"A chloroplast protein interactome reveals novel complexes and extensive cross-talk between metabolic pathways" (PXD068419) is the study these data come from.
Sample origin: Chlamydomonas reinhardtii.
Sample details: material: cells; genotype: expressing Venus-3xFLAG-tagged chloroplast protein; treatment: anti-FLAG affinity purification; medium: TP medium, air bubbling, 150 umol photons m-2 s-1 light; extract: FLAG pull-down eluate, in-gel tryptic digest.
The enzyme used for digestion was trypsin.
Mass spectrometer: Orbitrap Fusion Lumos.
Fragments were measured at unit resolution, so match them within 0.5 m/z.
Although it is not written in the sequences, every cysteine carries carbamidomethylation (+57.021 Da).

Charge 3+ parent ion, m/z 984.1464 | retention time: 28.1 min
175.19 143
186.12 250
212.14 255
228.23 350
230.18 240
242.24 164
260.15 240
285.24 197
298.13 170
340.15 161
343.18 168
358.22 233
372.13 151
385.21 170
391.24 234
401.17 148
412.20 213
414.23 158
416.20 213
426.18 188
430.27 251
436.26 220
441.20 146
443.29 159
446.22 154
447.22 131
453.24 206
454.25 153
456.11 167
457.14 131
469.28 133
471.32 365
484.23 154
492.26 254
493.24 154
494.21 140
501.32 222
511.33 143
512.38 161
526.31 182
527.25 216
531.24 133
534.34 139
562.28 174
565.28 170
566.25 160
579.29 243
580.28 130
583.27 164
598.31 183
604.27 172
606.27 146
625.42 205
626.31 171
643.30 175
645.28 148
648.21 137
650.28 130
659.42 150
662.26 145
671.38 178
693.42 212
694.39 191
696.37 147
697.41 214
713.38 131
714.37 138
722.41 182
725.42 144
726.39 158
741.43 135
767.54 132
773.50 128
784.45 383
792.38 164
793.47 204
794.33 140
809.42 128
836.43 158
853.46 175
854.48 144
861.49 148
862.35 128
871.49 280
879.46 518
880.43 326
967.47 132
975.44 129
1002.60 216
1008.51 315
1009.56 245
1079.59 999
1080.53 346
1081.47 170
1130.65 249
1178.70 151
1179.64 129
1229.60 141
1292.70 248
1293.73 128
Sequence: AGTQLKNASMQVSDNLNVAEGENSTMLK
Match confidence: almost certain, 99%
Elemental formula: C120H204N36O46S2 | Precursor mass error: +0.1 ppm | Share of listed intensity explained: 43% | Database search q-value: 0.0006 | Protein match: Small ribosomal subunit protein uS3c (rps3, Q08365) | Position in protein: 129-156 | Measured neutral mass: 2949.417 Da
Ions assigned: y10 at 1079.59 | y8 at 879.46 | b8 at 784.45 | b5 at 471.32 | y10 13C at 1080.53 | y8 13C at 880.43 | y9 at 1008.51 | b9 at 871.49 | b3-18 at 212.14 | y4 at 492.26 | b11 at 1130.65 | y12 at 1292.70 | y9 13C at 1009.56 | y5 at 579.29 | y2 at 260.15 | b3 at 230.18 | y3 at 391.24 | b4 at 358.22 | b9(2+) at 436.26 | b10 at 1002.60 | y6 at 693.42 | b5-18 at 453.24 | b9-18 at 853.46 | y2-18 at 242.24 | a5 at 443.29 | y11 at 1178.70 | y16(2+) or y8-18 at 861.49 | b7-17 at 696.37 | b12 at 1229.60 | b7 at 713.38 | y11 13C at 1179.64 | b15(2+) at 773.50 | y12 13C at 1293.73